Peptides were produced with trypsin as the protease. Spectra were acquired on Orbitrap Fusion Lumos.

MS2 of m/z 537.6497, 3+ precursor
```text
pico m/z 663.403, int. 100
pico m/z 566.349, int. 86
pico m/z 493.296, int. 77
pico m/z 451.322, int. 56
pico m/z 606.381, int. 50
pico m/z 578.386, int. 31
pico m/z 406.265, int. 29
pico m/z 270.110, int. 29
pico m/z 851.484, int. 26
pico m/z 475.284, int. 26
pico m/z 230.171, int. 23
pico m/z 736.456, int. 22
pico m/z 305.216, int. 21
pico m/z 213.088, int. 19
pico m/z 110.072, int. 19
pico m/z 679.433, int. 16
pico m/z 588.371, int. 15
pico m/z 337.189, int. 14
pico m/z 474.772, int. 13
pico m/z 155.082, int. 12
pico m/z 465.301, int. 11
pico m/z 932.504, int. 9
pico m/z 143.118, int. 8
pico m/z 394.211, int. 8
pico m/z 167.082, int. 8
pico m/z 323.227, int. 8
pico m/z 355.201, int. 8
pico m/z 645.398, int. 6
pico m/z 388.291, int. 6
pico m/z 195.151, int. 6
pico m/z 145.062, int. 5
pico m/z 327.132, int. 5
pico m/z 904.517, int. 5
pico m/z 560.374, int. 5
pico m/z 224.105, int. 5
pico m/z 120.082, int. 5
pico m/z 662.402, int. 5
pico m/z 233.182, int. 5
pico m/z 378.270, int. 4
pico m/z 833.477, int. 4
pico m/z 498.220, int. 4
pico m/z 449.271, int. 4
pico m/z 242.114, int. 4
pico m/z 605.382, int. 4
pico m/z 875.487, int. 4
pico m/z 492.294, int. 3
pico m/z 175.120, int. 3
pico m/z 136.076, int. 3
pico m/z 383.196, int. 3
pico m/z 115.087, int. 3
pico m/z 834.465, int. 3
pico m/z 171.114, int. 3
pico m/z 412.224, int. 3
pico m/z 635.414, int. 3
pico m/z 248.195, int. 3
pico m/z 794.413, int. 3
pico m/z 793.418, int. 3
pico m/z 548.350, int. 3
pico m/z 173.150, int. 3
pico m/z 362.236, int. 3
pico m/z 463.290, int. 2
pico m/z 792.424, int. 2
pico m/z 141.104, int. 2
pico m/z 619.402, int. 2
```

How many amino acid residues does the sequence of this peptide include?
9 residues long.

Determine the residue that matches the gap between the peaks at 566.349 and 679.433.
For a gap of 113.084, the match is leucine or isoleucine (L/I), with residue mass 113.084.

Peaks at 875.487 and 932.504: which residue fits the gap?
For a gap of 57.017, the match is glycine (G), with residue mass 57.021.

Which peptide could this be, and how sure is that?
[Acetyl]-DK[TMTpro]AVDGLDK[TMTpro] (confident, 98%)

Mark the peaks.
y2 at 566.35, y1 at 451.32, y5 at 851.48, y4 at 736.46, whole tag at 305.22, y3 at 679.43, b6 at 932.50, a6 at 904.52, y3-NH3 at 662.40, y5-H2O at 833.48, b5 at 875.49, y5-NH3 at 834.47

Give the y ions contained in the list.
y1, y2, y3, y4 and y5.

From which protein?
Phosphatase and actin regulator (Phactr2, B1AVP0), residues 2 to 10.

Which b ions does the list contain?
b5 and b6.